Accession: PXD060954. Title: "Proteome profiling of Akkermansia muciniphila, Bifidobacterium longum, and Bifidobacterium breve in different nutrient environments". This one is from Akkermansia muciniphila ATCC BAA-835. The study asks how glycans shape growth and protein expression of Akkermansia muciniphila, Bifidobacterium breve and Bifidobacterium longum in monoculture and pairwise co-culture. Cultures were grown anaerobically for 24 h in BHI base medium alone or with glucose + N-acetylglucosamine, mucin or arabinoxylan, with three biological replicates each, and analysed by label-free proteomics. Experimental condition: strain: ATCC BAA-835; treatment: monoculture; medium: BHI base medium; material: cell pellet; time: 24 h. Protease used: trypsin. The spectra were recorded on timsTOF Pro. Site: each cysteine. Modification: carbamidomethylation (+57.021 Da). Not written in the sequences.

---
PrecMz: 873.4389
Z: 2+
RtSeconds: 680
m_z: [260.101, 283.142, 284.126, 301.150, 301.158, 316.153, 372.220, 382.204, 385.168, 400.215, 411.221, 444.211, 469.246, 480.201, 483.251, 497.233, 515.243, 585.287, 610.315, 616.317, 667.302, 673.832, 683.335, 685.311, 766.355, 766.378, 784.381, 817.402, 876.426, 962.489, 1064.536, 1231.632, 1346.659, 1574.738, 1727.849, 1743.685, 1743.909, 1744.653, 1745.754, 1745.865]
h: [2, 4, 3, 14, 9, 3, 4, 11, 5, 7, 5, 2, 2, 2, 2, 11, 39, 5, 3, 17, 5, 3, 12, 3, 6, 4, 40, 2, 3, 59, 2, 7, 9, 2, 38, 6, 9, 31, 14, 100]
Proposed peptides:
1. AQTVDPATPPTGQAYTK, probability 0.90
Calculated monoisotopic mass: 1744.8632 Da
Explained intensity: 71%
Cleavages seen: 7 of 16
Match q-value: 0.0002
From protein: Outer membrane autotransporter barrel domain protein (Amuc_0687, B2UPY9)
Cleavage: one end was not made by the enzyme
Order not shown by the fragments: A1-T3, P6-A7, P9-G12, Q13-A14, Y15-K17
Fragment ions: 283.142 b3-H2O; 284.126 b3-NH3; 301.150 b3; 372.220 a4; 382.204 b4-H2O; 385.168 int. DPAT; 400.215 b4; 411.221 y3; 444.211 int. QTVD; 497.233 b5-H2O; 515.243 b5; 610.315 y5; 616.317 y12++; 673.832 y13++; 683.335 b7; 766.378 b8-H2O; 784.381 b8; 962.489 y9; 1231.632 y12; 1346.659 y13; 1745.865 prec